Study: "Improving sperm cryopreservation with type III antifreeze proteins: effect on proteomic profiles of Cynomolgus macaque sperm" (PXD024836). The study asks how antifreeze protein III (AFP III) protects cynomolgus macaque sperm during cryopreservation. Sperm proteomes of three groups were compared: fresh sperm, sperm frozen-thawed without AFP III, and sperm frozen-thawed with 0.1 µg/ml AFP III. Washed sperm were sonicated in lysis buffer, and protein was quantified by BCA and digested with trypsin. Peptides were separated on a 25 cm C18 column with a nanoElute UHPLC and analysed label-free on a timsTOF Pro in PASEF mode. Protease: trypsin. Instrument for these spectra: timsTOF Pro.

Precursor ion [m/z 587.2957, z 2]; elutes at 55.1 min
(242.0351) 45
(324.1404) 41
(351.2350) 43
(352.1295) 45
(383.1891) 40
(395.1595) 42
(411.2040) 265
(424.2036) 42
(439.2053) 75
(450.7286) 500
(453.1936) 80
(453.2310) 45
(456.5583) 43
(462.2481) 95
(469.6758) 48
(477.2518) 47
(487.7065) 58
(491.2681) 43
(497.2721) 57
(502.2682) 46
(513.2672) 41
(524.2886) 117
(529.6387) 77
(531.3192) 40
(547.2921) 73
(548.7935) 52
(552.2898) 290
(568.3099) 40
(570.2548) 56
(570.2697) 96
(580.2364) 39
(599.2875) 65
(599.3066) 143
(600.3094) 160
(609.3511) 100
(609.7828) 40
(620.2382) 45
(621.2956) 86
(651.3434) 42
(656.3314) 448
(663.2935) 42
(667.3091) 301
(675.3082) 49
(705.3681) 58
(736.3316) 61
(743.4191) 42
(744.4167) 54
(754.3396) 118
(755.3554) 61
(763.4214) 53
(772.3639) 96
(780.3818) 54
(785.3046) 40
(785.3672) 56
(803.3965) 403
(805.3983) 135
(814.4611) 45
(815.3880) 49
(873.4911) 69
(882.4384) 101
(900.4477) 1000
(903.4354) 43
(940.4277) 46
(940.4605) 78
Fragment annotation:
ion	m/z
y4	462.25
y5 +H	599.31
y6 +G	656.33
y7 +F	803.40
y8 +P	900.45
y8^2+	450.73
b9	940.43
y8-H2O	882.44
int PFGH	439.21
int PFGHL	552.29
int PFGHLD	667.31
Peptide call: SSVPFGHLDSK (99%)
Mods: none
Theoretical neutral mass: 1172.5826 Da
Matched intensity: 50%
Neutral mass: 1172.577 Da
Specificity: one end was not made by the enzyme
Order not shown by the fragments: S1-V3, L8-D9, S10-K11